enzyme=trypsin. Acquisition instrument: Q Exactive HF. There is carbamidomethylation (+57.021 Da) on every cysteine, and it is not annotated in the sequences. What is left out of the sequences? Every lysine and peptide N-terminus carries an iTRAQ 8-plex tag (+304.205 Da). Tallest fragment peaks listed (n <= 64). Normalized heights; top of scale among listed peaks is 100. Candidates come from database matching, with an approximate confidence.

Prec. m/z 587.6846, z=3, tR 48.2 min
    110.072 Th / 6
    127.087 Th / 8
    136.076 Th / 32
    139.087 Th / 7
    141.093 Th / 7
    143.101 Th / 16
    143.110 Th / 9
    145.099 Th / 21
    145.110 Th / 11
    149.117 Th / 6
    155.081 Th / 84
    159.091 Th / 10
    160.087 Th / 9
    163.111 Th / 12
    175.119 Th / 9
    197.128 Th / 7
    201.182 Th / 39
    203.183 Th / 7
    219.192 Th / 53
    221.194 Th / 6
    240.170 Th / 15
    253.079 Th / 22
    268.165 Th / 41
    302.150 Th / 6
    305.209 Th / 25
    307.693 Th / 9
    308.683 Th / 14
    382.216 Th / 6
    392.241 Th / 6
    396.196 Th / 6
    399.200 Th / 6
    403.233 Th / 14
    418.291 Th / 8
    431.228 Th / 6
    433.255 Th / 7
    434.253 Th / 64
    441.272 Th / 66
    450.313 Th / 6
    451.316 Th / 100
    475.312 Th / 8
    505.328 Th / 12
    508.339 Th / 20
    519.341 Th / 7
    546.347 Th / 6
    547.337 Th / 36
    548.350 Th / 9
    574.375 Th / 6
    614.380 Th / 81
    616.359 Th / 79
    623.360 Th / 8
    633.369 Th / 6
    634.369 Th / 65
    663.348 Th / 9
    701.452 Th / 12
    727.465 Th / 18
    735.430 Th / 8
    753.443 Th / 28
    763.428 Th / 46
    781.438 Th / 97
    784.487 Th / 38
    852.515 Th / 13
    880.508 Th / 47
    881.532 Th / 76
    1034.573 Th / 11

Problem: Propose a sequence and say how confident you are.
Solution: EISFVPGLYK (confident)

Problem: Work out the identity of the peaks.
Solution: 451.316 y_1 | 781.438 b_4 | 155.081 int(PG) | 614.380 y_2 | 616.359 b_3-H2O | 881.532 y_5 | 441.272 y_5 2+ | 634.369 b_3 | 434.253 b_1 | 880.508 b_5 | 763.428 b_4-H2O | 268.165 int(PGL) | 784.487 y_4 | 547.337 b_2 | 136.076 imm Y | 753.443 a_4 | 305.209 whole tag | 727.465 y_3 | 852.515 a_5 | 1034.573 b_7 | 307.693 y_2 2+ | 127.087 int(PG-CO) | 519.341 a_2 | 197.128 int(VP) | 431.228 int(SFVP)

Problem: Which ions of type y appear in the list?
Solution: y1, y2, y3, y4 and y5.